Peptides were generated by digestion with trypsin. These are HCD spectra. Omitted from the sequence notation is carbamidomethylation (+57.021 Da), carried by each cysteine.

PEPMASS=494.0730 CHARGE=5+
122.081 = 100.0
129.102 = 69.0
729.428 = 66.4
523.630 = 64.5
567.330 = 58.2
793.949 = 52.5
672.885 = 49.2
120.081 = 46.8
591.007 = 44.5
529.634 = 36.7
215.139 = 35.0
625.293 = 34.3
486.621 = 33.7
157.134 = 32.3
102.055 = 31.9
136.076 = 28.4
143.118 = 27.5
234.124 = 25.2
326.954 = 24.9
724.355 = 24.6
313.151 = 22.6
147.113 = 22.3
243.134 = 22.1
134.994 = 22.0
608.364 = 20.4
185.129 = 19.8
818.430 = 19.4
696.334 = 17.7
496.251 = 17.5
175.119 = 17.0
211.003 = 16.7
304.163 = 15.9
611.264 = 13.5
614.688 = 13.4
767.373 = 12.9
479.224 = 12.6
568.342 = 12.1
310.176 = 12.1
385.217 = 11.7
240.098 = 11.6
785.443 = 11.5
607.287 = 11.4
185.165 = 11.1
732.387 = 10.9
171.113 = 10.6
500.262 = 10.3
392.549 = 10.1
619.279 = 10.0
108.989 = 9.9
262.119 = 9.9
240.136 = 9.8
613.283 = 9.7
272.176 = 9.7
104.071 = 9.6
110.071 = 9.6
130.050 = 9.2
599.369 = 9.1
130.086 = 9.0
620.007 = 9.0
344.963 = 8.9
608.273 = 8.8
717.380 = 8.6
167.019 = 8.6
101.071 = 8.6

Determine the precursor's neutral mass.
2465.329 Da [(m/z − 1.00728) × 5].

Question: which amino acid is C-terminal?
It is arginine (R).

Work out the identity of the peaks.
175.119 (y1), 304.163 (y2), 608.364 (y9^2), 672.885 (y10^2), 729.428 (y11^2), 486.621 (y11^3), 793.949 (y12^2), 529.634 (y12^3), 567.330 (y13^3), 591.007 (y14^3), 614.688 (y15^3), 240.136 (b2), 496.251 (b4), 625.293 (b5), 313.151 (b5^2), 696.334 (b6), 767.373 (b7), 479.224 (b4-NH3), 607.287 (b5-H2O), 608.273 (b5-NH3), 385.217 (KQQ internal), 101.071 (imm Q), 102.055 (imm E)

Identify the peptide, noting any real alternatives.
[Gln->pyro-Glu]-QKQQEAALELEELKKKREER (prob. 0.99)

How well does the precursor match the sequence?
theoretical_mz=494.0720; error=+2.0 ppm.

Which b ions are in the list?
b2, b4, b5, b6 and b7.